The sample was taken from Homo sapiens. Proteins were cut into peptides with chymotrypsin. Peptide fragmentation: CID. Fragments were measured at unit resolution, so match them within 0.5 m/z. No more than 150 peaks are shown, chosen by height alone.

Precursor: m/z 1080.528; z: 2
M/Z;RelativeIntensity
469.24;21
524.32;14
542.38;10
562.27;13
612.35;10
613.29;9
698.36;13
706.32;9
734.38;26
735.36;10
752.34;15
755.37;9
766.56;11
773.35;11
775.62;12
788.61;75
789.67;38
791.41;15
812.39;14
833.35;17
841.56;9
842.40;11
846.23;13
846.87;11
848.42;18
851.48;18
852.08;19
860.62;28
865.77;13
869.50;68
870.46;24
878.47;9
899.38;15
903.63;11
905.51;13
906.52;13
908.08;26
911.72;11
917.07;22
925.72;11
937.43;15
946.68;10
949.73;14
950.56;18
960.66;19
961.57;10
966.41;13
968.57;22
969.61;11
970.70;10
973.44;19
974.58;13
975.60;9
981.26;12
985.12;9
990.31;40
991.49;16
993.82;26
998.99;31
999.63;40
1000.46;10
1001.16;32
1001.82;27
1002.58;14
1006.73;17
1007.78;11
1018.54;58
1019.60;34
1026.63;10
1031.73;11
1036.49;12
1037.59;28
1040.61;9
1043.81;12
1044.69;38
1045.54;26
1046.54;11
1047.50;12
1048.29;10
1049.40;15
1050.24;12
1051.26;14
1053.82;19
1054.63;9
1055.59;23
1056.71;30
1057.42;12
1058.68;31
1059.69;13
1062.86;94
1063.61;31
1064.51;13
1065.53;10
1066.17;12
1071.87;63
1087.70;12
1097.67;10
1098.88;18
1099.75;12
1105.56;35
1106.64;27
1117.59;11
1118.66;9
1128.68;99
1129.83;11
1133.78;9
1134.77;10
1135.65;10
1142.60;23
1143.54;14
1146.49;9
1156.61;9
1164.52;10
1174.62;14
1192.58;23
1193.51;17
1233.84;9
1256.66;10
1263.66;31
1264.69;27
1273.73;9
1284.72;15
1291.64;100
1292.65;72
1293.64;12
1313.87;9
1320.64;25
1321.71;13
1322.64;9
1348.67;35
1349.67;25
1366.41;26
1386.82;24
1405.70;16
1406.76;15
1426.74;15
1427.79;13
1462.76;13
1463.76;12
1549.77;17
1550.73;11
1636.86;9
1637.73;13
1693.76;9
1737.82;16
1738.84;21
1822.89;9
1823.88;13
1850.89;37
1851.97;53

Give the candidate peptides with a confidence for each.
{"SSSSGRATGGGLSSVGGGSSTIKY": 0.99}

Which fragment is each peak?
524.32 -> y4; 562.27 -> b6; 698.36 -> y6; 734.38 -> b8; 735.36 -> b8 isotope; 755.37 -> y7; 773.35 -> b9-H2O; 791.41 -> b9; 812.39 -> y8; 848.42 -> b10; 851.48 -> y9-H2O; 869.50 -> y9; 870.46 -> y9 isotope; 905.51 -> b11; 906.52 -> y20++; 968.57 -> y10; 969.61 -> y10 isotope; 990.31 -> b23++; 1018.54 -> b12; 1019.60 -> b12 isotope; 1055.59 -> y11; 1071.87 -> precursor-H2O++; 1105.56 -> b13; 1106.64 -> b13 isotope; 1142.60 -> y12; 1143.54 -> y12 isotope; 1192.58 -> b14; 1193.51 -> b14 isotope; 1291.64 -> b15; 1292.65 -> b15 isotope; 1348.67 -> b16; 1349.67 -> b16 isotope; 1405.70 -> b17; 1406.76 -> b17 isotope; 1426.74 -> y16; 1427.79 -> y16 isotope; 1462.76 -> b18; 1463.76 -> b18 isotope; 1549.77 -> b19; 1550.73 -> b19 isotope; 1636.86 -> b20; 1737.82 -> b21; 1738.84 -> b21 isotope; 1850.89 -> b22

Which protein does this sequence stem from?
Keratin, type II cytoskeletal 6B (KRT6B, P04259), residues 528 to 551.

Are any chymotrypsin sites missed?
Yes: after L12 (1 in all).